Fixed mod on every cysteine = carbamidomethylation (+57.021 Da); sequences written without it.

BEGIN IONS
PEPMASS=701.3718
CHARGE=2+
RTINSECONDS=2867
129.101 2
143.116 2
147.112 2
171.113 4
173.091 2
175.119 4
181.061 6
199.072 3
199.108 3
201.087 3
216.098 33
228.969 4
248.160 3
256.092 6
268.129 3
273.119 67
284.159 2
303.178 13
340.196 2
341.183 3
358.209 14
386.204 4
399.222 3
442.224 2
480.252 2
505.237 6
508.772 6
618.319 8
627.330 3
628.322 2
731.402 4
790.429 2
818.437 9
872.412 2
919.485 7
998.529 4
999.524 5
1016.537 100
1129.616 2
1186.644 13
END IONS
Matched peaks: y1 175.119, y3 303.178, y5 505.237, y6 618.319, y8 818.437, y9 919.485, y10 1016.537, y10^2 508.772, y11 1129.616, y12 1186.644, b2 216.098, b3 273.119, b4 386.204, y10-H2O 998.529, b2-NH3 199.072, b3-NH3 256.092, a4 358.209, internal GL-CO 143.116, internal GL 171.113, internal PT 199.108, internal PTTV 399.222, y10-H2O iso1 999.524
Peptide call: SQGLPTTVISDAGR
P(correct): 99%
PTMs: none; Theoretical neutral mass: 1400.7260 Da; Error: +2.2 ppm; Bonds covered: 9 of 13; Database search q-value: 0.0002; Residues whose order the peaks leave open: S1-Q2, T7-V8, S10-D11, A12-G13

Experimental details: Experimental condition: organism: Metallosphaera javensis; material: whole cells; treatment: none (host monoculture). The sample was digested using trypsin. Acquired on Orbitrap Exploris 480 with HCD.